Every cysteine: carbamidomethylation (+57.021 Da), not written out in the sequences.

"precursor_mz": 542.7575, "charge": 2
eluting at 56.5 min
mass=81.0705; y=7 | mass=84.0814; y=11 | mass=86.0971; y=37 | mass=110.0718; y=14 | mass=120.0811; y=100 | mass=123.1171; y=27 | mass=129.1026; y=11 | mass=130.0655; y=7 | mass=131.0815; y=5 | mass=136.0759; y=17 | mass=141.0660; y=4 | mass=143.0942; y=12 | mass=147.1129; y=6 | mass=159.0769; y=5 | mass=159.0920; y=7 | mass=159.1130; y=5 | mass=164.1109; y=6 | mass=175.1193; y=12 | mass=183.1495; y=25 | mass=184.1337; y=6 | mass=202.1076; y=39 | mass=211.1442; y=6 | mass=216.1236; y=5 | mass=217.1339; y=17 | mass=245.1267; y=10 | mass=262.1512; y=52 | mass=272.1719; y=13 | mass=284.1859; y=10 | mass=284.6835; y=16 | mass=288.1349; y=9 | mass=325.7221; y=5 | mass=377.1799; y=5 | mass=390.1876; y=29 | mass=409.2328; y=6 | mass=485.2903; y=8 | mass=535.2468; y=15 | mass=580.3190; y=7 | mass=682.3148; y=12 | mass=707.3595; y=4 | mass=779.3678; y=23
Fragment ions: 175.1193 y1 +R; 262.1512 y2 +S; 377.1799 y3 +N(deam); 535.2468 y5 +SA; 682.3148 y6 +F; 779.3678 y7 +P; 390.1876 y7++; 159.0769 b2 +GT; 245.1267 y2-NH3; 141.0660 b2-H2O; 288.1349 b3-H2O; 131.0815 a2; 120.0811 immonium F
Possible peptides:
1. GTFPFSAN(deam)SR: 0.99
Modified residues: deamidation on N8
Elemental formula: C48H69N13O16
Monoisotopic mass: 1083.4985 Da
Precursor mass error: +1.8 ppm
Order not shown by the fragments: G1-T2, S6-A7

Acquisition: Sample from Ectocarpus siliculosus. Conditions of this sample: strain: Ec32; material: histones from isolated nuclei; extract: acid-extracted histones, SDS-PAGE gel band, protease digest. The proteins were cleaved with trypsin. Data were collected with HCD fragmentation on Q Exactive HF-X.